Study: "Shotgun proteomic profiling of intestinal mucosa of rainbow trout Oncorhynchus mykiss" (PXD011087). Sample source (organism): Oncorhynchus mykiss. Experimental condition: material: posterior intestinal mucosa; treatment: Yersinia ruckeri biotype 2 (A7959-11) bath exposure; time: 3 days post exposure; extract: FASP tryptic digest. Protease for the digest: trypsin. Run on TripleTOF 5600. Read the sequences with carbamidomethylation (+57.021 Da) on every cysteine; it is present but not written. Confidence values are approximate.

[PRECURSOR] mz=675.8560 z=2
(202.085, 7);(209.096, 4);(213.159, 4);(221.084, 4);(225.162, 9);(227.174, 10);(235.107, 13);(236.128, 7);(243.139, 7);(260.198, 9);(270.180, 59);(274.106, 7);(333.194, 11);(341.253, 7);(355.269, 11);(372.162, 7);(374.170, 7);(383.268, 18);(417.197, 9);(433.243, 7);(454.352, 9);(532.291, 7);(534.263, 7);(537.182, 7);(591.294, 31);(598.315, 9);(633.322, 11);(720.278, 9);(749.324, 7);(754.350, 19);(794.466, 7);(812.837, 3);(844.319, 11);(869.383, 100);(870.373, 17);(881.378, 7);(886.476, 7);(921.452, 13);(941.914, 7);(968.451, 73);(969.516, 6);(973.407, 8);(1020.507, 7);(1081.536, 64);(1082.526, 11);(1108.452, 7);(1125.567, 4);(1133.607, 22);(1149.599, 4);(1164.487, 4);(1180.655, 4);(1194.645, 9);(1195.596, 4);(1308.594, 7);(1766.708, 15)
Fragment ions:
202.09 → SN internal
213.16 → VI internal
227.17 → IL internal
270.18 → b3
333.19 → y2
383.27 → b4
534.26 → y4
591.29 → y5
754.35 → y6
869.38 → y7
886.48 → b9-H2O
968.45 → y8
1081.54 → y9
Candidates, best first:
#1 GVILVDYGSNWK (prob. 99%)
Modified residues: none | Molecular formula: C63H95N15O18 | Precursor mass error: -0.4 ppm | Bond coverage: 7 of 11 | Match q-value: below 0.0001 | Order taken from the database: G1-I3, S9-N10, W11-K12